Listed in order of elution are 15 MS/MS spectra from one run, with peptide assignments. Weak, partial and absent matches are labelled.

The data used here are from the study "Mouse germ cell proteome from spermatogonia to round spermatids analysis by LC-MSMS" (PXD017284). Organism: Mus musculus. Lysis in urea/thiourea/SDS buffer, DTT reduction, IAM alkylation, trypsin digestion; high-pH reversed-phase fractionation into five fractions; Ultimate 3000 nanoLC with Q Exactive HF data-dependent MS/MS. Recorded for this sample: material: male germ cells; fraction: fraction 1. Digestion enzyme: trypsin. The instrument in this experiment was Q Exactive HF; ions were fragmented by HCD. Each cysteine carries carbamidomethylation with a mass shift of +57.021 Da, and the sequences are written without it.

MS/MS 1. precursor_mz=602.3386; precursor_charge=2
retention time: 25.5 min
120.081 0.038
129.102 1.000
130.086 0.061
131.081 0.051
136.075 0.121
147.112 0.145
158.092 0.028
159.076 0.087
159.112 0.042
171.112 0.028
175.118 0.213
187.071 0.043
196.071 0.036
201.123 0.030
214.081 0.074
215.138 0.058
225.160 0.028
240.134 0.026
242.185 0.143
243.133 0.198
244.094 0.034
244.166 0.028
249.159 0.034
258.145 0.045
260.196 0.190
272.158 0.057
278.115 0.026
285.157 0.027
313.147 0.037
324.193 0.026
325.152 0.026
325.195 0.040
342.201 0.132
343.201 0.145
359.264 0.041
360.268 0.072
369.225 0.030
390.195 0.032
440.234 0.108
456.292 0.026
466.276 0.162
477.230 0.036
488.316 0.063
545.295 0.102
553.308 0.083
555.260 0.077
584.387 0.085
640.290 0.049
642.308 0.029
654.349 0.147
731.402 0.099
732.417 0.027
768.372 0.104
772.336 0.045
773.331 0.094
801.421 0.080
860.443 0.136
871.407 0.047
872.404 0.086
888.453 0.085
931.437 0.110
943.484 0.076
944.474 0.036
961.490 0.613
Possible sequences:
1. LKTEENSLIR isolated at M+1 (0.99)
Intensity explained: 25%
Peak labels: y1-NH3 at 158.092; y1 at 175.118; b2-NH3 at 225.160; b2 at 242.185; y4 at 488.316; y9^2 at 545.295; y6 at 731.402; y7 at 860.443; y8-H2O at 943.484; y8 at 961.490

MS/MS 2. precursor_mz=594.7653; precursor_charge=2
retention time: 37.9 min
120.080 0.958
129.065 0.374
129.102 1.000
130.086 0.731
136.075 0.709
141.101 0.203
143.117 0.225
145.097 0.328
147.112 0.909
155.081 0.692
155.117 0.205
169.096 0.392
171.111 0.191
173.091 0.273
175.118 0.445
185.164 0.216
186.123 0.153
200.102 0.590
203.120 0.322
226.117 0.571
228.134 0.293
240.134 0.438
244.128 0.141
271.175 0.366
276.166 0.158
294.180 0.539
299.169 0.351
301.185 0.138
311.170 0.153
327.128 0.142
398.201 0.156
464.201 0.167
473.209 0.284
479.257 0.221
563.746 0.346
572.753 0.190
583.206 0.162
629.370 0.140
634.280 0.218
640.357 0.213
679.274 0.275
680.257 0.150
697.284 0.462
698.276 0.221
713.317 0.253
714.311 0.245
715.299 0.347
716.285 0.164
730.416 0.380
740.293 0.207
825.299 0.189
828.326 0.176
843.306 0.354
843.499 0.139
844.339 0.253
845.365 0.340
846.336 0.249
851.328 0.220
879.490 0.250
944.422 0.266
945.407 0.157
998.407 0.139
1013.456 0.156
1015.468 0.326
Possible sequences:
1. ATAVMPDGQFK with an aluminium ion in place of three protons (+23.958 Da); the site is not settled (0.90)
Peak labels: imm F at 120.080; y1-H2O at 129.102; y1-NH3 at 130.086; a2 at 145.097; y1 at 147.112; b2-H2O at 155.081; b2 at 173.091; b3-H2O at 226.117; b3 at 244.128; y2 at 294.180; y8-H2O^2 at 464.201; y8^2 at 473.209; y4 at 479.257; y6-H2O at 697.284; y6-NH3 at 698.276; y6 at 715.299; y7-H2O at 828.326; y7 at 846.336; y8 at 945.407

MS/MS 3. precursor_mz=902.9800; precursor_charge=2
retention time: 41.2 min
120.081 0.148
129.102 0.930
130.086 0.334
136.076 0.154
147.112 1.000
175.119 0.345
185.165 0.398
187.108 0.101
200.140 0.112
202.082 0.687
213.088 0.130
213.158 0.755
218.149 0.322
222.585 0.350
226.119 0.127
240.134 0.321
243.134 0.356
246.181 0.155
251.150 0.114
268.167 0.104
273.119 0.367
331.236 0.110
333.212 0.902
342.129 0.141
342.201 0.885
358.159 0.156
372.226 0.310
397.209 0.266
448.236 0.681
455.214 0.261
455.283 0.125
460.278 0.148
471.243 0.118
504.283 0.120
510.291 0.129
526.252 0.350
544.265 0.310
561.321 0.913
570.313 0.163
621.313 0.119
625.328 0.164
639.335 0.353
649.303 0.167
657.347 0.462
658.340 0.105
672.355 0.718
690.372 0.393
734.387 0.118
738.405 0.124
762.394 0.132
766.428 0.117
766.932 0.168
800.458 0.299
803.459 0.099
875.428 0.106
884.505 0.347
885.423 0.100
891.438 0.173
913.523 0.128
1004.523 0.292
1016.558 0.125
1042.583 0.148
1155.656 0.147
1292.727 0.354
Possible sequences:
1. SNAPAAHLEIKPDELAK isolated at M+1 (0.99)
Intensity explained: 43%
Peak labels: y1-H2O at 129.102; y1-NH3 at 130.086; y1 at 147.112; y2-H2O at 200.140; b2 at 202.082; y2 at 218.149; int(APA) at 240.134; b3 at 273.119; y3 at 331.236; int(PDE) at 342.129; int(DEL) at 358.159; int(PDEL) at 455.214; y4 at 460.278; int(PDELA) at 526.252; a7 at 621.313; b7 at 649.303; y6 at 672.355; b8 at 762.394; y14^2 at 766.428; y14^2 iso1 at 766.932; y7 at 800.458; b9 at 891.438; y8 at 913.523; b10 at 1004.523; y9 at 1042.583; y10 at 1155.656; y11 at 1292.727

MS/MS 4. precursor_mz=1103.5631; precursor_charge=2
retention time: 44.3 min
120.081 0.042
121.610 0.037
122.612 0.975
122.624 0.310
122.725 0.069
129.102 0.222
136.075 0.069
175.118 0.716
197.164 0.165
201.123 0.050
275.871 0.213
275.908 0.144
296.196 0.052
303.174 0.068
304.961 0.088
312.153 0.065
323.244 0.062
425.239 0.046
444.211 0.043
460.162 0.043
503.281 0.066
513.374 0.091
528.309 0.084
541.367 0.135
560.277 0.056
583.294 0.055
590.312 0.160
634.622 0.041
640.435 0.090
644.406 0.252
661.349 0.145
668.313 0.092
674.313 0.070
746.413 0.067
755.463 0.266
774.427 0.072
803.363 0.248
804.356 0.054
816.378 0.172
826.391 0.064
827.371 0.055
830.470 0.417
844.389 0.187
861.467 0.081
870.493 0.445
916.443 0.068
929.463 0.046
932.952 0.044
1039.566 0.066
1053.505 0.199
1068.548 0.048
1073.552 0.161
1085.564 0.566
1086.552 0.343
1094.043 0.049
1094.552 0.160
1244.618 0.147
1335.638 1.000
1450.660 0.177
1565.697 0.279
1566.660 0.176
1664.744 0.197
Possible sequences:
1. KVLSLVDDPANHIENQEQR isolated at M+1 (0.99)
Intensity explained: 43%
Peak labels: y1 at 175.118; int(LS) at 201.123; y2 at 303.174; b3-H2O at 323.244; a5 at 513.374; b5 at 541.367; y4 at 560.277; b6 at 640.435; y11^2 at 668.313; y5 at 674.313; b7 at 755.463; y6 at 803.363; b8 at 870.493; y7 at 916.443; y16^2 at 932.952; y8 at 1053.505; p-H2O^2 at 1094.043; p-NH3^2 at 1094.552; y11 at 1335.638; y12 at 1450.660; y13 at 1565.697; y14 at 1664.744

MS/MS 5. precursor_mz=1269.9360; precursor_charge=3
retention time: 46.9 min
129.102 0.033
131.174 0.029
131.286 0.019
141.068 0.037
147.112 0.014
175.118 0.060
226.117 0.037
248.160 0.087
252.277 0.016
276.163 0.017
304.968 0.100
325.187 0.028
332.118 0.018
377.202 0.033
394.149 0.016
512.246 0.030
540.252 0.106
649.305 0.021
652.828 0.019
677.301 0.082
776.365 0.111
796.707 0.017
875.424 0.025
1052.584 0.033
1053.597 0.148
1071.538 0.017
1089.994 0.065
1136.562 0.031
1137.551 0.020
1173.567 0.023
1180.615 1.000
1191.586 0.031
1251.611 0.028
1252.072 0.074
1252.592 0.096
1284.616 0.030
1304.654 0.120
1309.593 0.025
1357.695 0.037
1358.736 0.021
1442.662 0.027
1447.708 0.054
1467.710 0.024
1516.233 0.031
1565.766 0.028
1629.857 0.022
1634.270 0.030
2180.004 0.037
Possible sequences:
1. SDVTHHVVTSQLPQVPSGAGSRPVGEQEEEEYETK isolated at M+1 (0.90)
Intensity explained: 28%
Peak labels: y1-H2O at 129.102; y1 at 147.112; y2 at 248.160; int(PQV) at 325.187; y3 at 377.202; a6 at 649.305; b12^2 at 652.828; b6 at 677.301; b7 at 776.365; b8 at 875.424; y20^2 at 1089.994; b11-H2O at 1173.567; b11 at 1191.586; y23^2 at 1252.072; b12 at 1304.654; y28^2 at 1516.233; y29^2 at 1565.766; b31^2 at 1634.270

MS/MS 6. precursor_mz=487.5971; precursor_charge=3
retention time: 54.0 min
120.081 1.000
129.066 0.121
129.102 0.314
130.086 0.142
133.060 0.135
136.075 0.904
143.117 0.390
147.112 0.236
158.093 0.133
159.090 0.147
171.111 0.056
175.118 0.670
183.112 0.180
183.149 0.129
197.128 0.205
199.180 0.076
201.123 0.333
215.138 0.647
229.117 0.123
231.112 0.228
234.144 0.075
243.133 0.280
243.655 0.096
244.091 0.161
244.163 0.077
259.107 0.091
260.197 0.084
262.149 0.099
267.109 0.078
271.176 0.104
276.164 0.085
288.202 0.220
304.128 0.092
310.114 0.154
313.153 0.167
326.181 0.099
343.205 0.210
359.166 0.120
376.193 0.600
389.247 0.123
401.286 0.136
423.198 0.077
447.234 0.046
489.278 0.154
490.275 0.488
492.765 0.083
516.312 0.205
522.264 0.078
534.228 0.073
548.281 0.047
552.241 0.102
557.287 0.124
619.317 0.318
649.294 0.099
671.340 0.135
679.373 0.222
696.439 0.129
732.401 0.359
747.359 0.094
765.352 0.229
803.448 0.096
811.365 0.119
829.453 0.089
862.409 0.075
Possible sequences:
1. N[Deamidated]QVLHGDPLPLTR (0.75)
Peak labels: y1-NH3 at 158.093; y1 at 175.118; y4^2 at 243.655; b2 at 244.091; y2 at 276.164; y3 at 389.247; b8-NH3^2 at 423.198; y6 at 696.439; b7 at 765.352; b8 at 862.409

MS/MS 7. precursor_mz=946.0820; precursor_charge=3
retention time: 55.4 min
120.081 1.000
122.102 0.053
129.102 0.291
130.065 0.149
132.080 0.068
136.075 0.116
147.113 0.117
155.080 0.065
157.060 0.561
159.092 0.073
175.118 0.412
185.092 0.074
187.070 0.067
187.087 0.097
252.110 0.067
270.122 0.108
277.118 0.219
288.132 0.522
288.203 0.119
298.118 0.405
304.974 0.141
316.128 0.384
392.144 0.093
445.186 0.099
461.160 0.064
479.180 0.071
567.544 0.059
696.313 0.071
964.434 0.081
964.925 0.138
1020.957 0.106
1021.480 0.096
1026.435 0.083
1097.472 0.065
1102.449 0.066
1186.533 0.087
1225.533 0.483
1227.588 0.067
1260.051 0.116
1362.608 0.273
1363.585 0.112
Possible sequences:
1. EWFEDSLSQVNHHGAASNETYQER isolated at M+2 (0.90)
Intensity explained: 65%
Peak labels: imm F at 120.081; imm Y at 136.075; imm W at 159.092; y1 at 175.118; int(NH) at 252.110; int(FE) at 277.118; a2 at 288.132; b2-H2O at 298.118; b2 at 316.128; int(FED) at 392.144; b3-H2O at 445.186; y5 at 696.313; y17^2 at 964.434; y18^2 at 1020.957; y8 at 1026.435; y9 at 1097.472; y21^2 at 1186.533; y11 at 1225.533; y22^2 at 1260.051; y12 at 1362.608

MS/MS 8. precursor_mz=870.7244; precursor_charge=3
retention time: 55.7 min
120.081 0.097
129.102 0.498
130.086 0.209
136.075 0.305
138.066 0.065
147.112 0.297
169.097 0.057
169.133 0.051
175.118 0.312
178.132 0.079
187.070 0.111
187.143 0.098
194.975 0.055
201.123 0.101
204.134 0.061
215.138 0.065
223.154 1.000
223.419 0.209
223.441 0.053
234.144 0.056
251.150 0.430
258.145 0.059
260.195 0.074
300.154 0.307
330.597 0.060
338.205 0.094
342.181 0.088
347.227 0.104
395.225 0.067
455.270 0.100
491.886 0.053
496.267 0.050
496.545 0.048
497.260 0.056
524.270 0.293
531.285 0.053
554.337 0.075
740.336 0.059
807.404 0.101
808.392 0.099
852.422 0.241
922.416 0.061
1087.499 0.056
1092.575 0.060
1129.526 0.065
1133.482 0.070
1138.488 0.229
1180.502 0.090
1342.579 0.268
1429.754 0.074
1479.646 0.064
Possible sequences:
1. HIGELYSNSQHGFSEDFEEVQR isolated at M+2 (0.90)
Intensity explained: 47%
Peak labels: imm F at 120.081; imm Y at 136.075; y1 at 175.118; int(GE) at 187.070; a2 at 223.154; b2 at 251.150; int(IGE) at 300.154; y4 at 531.285; y12^2 at 740.336; y6 at 807.404; y7 at 922.416; b10 at 1129.526; y9 at 1138.488; y11 at 1342.579; y12 at 1479.646

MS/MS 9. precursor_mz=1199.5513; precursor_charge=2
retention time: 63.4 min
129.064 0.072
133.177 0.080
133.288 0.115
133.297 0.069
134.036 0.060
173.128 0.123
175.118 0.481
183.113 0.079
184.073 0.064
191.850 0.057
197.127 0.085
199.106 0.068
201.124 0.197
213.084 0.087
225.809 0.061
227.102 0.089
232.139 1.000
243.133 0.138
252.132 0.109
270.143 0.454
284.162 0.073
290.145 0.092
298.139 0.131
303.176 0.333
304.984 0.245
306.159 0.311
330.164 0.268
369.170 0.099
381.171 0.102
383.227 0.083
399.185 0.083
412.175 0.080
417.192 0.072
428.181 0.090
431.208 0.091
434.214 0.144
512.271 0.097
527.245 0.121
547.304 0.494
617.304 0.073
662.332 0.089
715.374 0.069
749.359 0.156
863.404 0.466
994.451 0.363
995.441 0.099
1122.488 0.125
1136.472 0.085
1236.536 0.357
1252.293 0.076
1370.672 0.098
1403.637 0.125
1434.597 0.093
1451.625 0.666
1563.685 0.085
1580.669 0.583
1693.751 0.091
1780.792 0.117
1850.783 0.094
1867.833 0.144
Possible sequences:
1. VTSLESSLESQNQMNSDLQMR isolated at M+1 (0.99)
Intensity explained: 61%
Peak labels: a2 at 173.128; y1 at 175.118; b2-H2O at 183.113; b2 at 201.124; int(LE) at 243.133; b3-H2O at 270.143; y2 at 306.159; int(SLE) at 330.164; b4-H2O at 383.227; y3-NH3 at 417.192; y3 at 434.214; b5-H2O at 512.271; y4 at 547.304; b6 at 617.304; y5 at 662.332; y6 at 749.359; y7 at 863.404; y8 at 994.451; y9 at 1122.488; y10 at 1236.536; b13 at 1403.637; y12-NH3 at 1434.597; y12 at 1451.625; y13 at 1580.669; y14 at 1693.751; y15 at 1780.792; b17 at 1850.783; y16 at 1867.833

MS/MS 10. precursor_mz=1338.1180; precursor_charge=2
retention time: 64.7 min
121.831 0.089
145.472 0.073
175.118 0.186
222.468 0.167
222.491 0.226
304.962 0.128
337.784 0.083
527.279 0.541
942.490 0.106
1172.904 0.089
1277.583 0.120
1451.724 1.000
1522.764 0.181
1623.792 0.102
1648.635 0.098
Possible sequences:
1. MASGQTSSETATAPPWEGGPVLSAADR isolated at M+1 (0.60)
Peak labels: y1 at 175.118; y10 at 942.490; y14 at 1451.724; y15 at 1522.764; y16 at 1623.792

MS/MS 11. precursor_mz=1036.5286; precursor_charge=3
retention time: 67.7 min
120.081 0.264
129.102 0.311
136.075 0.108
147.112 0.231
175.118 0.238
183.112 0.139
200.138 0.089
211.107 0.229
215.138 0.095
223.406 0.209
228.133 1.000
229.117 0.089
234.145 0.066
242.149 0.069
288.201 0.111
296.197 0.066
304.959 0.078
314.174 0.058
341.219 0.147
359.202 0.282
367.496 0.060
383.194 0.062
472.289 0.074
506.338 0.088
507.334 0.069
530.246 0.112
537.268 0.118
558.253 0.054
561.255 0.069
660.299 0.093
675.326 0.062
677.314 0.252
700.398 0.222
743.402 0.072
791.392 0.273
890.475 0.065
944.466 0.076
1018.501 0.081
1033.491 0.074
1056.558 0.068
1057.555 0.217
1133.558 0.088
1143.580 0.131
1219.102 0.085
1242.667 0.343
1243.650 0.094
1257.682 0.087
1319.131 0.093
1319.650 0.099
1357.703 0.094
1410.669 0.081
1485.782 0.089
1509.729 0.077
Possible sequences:
1. LNLQSLGDSLHETPDKN[Deamidated]GKLEDEVLPSR isolated at M+2 (0.90)
Intensity explained: 47%
Peak labels: y1 at 175.118; a2 at 200.138; b2-NH3 at 211.107; b2 at 228.133; int(EV) at 229.117; int(LQ) at 242.149; b3 at 341.219; y3 at 359.202; y4 at 472.289; y6 at 700.398; y13^2 at 743.402; y8 at 944.466; y9 at 1057.555; y22^2 at 1219.102; y11 at 1242.667; y24^2 at 1319.131; y12 at 1357.703; y13 at 1485.782

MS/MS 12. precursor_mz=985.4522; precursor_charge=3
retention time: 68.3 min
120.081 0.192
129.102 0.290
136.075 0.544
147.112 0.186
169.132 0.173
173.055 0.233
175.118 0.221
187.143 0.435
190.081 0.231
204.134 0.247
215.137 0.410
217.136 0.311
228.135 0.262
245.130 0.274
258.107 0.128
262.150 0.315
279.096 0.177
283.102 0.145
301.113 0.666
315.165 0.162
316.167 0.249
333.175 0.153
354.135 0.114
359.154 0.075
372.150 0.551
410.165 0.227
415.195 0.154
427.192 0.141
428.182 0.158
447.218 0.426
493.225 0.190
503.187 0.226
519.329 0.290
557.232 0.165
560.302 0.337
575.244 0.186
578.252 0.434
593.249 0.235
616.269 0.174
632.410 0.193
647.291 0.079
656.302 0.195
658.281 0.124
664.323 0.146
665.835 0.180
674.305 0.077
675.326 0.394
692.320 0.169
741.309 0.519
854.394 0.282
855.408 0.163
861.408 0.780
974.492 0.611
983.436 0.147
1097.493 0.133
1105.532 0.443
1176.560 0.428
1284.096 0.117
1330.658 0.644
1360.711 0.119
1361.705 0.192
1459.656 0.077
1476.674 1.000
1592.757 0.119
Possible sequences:
1. LMAAMEIFSAQQQEDIKDEDEREAR isolated at M+1 (0.80)
Peak labels: imm F at 120.081; y1 at 175.118; a2 at 217.136; b2 at 245.130; b3 at 316.167; b6 at 647.291; y18^2 at 1097.493; b11-NH3 at 1176.560; y21^2 at 1284.096

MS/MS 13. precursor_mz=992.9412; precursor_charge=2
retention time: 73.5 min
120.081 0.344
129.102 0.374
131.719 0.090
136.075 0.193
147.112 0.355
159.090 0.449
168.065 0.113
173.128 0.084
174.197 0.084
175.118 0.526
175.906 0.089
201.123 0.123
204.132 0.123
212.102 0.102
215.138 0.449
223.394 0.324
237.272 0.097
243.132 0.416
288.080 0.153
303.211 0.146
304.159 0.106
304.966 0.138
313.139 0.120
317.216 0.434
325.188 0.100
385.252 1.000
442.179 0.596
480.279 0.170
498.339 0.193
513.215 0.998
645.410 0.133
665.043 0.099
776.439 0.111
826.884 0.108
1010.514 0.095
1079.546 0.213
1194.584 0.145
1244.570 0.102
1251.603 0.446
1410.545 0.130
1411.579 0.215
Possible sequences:
1. LEEGGSCGN[Deamidated]SSEMFLPLR isolated at M+1 (0.85)
Intensity explained: 39%
Peak labels: imm F at 120.081; y1 at 175.118; a2 at 215.138; b2 at 243.132; y3 at 385.252; y4 at 498.339; y5 at 645.410; y6 at 776.439; y9 at 1079.546; y10 at 1194.584; y11 at 1251.603

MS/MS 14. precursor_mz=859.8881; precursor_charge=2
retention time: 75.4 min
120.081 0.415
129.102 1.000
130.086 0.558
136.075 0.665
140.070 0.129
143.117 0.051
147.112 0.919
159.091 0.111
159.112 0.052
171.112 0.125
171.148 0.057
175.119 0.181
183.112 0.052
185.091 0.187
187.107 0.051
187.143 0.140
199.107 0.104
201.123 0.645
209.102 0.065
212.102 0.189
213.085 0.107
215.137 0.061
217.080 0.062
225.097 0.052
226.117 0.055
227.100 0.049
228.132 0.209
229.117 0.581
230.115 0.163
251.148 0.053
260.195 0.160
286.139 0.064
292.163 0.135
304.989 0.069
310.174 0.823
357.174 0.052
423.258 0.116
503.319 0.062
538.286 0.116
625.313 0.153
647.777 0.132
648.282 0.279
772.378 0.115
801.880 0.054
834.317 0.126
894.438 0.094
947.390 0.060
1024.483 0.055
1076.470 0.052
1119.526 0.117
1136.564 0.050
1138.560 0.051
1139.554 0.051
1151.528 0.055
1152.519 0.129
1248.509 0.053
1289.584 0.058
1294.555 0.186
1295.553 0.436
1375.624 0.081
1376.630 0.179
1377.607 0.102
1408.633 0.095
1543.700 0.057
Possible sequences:
1. DLISHDELFSDIYK and an aluminium ion in place of three protons (+23.958 Da), position not fixed by the fragments (0.90)
Peak labels: imm F at 120.081; y1-H2O at 129.102; y1-NH3 at 130.086; imm Y at 136.075; y1 at 147.112; a2 at 201.123; int(SH) at 225.097; b2 at 229.117; y2-H2O at 292.163; y2 at 310.174; y3 at 423.258; y4 at 538.286; y5 at 625.313; y6 at 772.378; b7 at 834.317; b8 at 947.390; b9-H2O at 1076.470

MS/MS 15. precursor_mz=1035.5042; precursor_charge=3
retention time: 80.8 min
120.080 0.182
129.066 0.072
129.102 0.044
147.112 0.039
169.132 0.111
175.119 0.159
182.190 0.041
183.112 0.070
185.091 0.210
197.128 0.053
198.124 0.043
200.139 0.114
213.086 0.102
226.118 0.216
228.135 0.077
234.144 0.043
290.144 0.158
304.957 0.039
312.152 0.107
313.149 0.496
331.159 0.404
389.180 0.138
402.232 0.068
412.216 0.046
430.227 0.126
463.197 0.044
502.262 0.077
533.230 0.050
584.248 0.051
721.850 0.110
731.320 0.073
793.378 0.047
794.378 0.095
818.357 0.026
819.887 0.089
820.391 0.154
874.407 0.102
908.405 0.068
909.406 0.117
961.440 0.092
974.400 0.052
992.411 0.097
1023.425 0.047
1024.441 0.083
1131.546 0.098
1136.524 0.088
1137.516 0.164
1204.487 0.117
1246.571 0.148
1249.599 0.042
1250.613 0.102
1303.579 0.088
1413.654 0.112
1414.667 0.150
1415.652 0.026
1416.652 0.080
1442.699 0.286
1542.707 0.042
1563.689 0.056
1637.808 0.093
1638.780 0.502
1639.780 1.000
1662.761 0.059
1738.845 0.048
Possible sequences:
1. HMDTVFSSSPDVLFVPVN[Deamidated]GLSPDEDALSK (0.90)
Intensity explained: 26%
Peak labels: imm F at 120.080; y1-H2O at 129.102; y1 at 147.112; y2 at 234.144; int(PDV) at 312.152; y7^2 at 389.180; b5 at 584.248; y14^2 at 721.850; b6 at 731.320; b7 at 818.357; y8 at 874.407; y9 at 961.440; b9-H2O at 974.400; b9 at 992.411; y11 at 1131.546; b11 at 1204.487; y12 at 1246.571; b12 at 1303.579; b13 at 1416.652; y14 at 1442.699; b14 at 1563.689; b15 at 1662.761